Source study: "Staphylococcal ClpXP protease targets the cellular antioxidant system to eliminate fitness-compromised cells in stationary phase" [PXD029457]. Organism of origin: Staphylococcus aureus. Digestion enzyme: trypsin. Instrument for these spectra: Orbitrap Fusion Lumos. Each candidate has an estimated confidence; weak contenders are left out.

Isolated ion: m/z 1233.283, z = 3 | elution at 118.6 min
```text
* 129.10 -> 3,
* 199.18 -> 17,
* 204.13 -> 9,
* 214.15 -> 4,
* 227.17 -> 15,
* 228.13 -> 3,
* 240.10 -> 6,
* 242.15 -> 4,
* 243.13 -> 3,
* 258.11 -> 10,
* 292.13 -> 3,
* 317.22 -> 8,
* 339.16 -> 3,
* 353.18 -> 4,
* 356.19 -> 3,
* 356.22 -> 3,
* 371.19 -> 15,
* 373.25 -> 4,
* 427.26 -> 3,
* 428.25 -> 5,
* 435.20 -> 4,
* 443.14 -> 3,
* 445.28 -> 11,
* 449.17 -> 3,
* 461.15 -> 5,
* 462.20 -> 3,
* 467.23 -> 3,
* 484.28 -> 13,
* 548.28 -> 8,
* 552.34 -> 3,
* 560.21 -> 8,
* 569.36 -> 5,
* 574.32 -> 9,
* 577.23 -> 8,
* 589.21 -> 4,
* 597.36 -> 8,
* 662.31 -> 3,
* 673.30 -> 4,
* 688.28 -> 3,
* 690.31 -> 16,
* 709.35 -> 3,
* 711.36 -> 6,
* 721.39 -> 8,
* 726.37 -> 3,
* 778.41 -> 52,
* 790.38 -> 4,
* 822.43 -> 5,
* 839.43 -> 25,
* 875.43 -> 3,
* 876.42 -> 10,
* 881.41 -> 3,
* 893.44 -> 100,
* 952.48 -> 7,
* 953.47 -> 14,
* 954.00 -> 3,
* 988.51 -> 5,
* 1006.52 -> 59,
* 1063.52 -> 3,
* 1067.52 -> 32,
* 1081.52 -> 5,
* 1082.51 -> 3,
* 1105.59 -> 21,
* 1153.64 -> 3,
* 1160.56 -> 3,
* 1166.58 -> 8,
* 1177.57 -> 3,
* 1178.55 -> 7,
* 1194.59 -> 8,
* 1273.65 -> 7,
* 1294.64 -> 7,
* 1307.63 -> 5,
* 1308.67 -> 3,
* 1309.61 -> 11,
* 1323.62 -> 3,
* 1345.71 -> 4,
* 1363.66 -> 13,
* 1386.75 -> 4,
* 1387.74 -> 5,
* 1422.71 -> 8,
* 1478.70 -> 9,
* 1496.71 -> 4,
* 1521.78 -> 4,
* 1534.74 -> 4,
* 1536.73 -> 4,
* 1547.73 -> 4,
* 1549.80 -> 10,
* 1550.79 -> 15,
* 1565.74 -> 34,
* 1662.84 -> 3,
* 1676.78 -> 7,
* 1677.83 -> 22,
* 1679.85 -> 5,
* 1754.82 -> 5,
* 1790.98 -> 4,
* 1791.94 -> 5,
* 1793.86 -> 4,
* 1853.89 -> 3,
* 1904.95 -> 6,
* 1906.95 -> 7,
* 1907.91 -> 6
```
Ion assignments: 204.13 [y2 +GK] | 317.22 [y3 +I] | 445.28 [y4 +Q] | 574.32 [y5 +E] | 721.39 [y6 +F] | 778.41 [y7 +G] | 893.44 [y8 +N(+0.98)] | 1006.52 [y9 +I] | 1105.59 [y10 +V] | 1363.66 [y12 +EE] | 1478.70 [y13 +D] | 1565.74 [y14 +S] | 227.17 [b2 +LL] | 484.28 [b4 +EQ] | 597.36 [b5 +L] | 1273.65 [b11] | 1386.75 [b12 +L] | 1549.80 [b13 +Y] | 1677.83 [b14 +Q] | 839.43 [b14++] | 953.47 [b16++ +ID] | 129.10 [y1-H2O] | 427.26 [y4-H2O] | 428.25 [y4-NH3] | 875.43 [y8-H2O] | 876.42 [y8-NH3] | 988.51 [y9-H2O] | 1547.73 [y14-H2O] | 1676.78 [y15-NH3] | 822.43 [b7-NH3] | 199.18 [a2] | 569.36 [a5] | 214.15 [QL-CO internal] | 228.13 [LN internal] | 240.10 [EQ-H2O internal] | 242.15 [QL internal] | 243.13 [LE internal] | 258.11 [EQ internal] | 292.13 [YQ internal] | 353.18 [LEQ-H2O internal] | 371.19 [LEQ internal] | 435.20 [PEAH internal] | 449.17 [N(+0.98)GFE internal] | 461.15 [SDEE internal] | 462.20 [GFEQ internal] | 548.28 [PEAHL internal]
Best hit: LLEQLNQPEAHLYQIDVQSDEEVIN(+0.98)GFEQIGK
Certainty: very strong, 99%
Also possible: -
Modified residues: deamidation on N25
Monoisotopic mass: 3696.8159 Da
Order not fixed by the main ion series: E3-Q4, N6-H11, I15-D16, V17-Q18, G31-K32